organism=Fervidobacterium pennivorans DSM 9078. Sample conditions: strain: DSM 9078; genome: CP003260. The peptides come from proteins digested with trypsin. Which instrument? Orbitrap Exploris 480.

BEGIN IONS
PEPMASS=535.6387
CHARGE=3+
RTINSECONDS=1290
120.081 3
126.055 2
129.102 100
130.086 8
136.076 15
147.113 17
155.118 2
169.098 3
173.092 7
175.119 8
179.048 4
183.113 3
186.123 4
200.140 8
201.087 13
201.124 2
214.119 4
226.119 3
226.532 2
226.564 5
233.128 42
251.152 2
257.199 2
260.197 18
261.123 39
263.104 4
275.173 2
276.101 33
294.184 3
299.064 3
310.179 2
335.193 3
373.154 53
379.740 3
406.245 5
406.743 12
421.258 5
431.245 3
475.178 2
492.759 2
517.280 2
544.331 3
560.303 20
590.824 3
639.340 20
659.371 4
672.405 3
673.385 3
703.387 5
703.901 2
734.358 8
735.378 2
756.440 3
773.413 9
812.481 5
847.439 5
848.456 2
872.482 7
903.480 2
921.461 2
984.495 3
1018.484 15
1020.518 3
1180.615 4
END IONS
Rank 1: AKKPPVHITEEDLK
Reliability: 0.99
Mods: none | Mass error: +0.6 ppm | Share of listed intensity explained: 35% | Bond coverage: 8 of 13 | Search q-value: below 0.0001 | Protein: Translation initiation factor IF-2 (infB, A0A7V4NFJ5) | Organism: Fervidobacterium pennivorans | Peptide ends: one end was not made by the enzyme | Order not fixed by the main ion series: A1-K2, P5-V6, T9-D12
Ion assignments:
- y1-H2O, 129.10
- y11 2+, 639.34
- y2, 260.20
- y1, 147.11
- b2, 200.14
- y1-NH3, 130.09
- y6, 734.36
- y7, 847.44
- y12 2+, 703.39
- y10, 1180.62
- y8, 984.50
- b2-NH3, 183.11
- b7 2+, 379.74
- y8 2+, 492.76